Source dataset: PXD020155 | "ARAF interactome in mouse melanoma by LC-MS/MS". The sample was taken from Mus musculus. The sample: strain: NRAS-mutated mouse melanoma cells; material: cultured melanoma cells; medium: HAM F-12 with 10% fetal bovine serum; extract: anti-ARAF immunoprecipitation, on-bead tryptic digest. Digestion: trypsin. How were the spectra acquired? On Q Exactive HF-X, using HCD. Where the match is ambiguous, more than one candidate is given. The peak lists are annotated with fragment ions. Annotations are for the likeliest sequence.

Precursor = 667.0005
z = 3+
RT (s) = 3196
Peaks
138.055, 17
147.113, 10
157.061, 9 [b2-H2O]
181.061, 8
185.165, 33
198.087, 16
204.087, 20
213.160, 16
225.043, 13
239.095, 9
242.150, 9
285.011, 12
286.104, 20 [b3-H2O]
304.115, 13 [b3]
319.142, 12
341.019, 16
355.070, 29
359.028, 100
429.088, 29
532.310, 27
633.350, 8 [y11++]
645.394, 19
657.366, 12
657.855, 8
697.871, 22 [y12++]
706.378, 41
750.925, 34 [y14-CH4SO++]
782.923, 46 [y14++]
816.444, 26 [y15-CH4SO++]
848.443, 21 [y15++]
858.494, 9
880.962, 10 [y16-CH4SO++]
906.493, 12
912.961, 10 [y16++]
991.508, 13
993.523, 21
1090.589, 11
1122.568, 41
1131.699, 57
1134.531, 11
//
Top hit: SSEMGIENVILGM(+15.99)PHRGR
Match probability: 90%
Runners-up: none in contention
PTMs: oxidation on M13
Theoretical neutral mass: 1997.9775 Da
Backbone bonds with an ion: 5 of 17
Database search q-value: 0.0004
From protein: 2-oxoglutarate dehydrogenase-like, mitochondrial (Ogdhl, E9Q7L0)
Residues: 303-320
Measured neutral mass: 1997.980 Da
Order not fixed by the main ion series: G5-I6, N8-R18
Likely also present: VIESSIPVEYAK (2+, m/z 667.86): y1 147.113, b2 213.160, y6 706.378, y8 906.493, y9 993.523, y10 1122.568